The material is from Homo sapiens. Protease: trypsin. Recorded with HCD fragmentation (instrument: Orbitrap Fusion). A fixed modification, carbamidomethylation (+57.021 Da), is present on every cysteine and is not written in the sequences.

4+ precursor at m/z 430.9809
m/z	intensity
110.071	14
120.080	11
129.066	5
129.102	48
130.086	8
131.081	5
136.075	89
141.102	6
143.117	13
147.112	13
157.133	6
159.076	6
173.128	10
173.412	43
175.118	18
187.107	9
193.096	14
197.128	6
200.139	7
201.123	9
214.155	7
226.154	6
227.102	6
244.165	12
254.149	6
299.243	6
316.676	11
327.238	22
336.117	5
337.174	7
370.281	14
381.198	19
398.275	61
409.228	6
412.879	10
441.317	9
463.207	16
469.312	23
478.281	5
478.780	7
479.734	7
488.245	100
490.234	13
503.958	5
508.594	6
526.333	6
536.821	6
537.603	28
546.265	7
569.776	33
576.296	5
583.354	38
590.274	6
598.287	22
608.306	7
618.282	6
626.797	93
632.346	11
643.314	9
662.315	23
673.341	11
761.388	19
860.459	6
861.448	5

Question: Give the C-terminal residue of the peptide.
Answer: Arginine (R)

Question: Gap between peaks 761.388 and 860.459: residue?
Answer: A gap of 99.071 fits valine (V), residue mass 99.068.

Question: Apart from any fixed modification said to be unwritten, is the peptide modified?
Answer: Yes; methylation on K12.

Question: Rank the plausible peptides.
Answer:
1) KALAAAGYDVEK(me)NNSR: 0.90

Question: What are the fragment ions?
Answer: 136.075 immonium Y, 175.118 y1, 200.139 b2, 316.676 y5²⁺, 336.117 int(GYD), 381.198 y6²⁺, 479.734 y8-NH3²⁺, 488.245 y8²⁺, 490.234 y4, 526.333 b6, 569.776 y9²⁺, 583.354 b7, 598.287 y10²⁺, 632.346 y5, 761.388 y6, 860.459 y7, 861.448 b9

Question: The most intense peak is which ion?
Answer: m/z: 488.245 | Ion: y8²⁺ | Description: the last 8 residues (DVEKNNSR), charge 2+

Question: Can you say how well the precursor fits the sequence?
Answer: Referenced to the computed m/z of 430.9799, the error is +2.4 ppm.

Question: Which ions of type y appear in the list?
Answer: y1, y4, y5, y6, y7, y8, y9 and y10.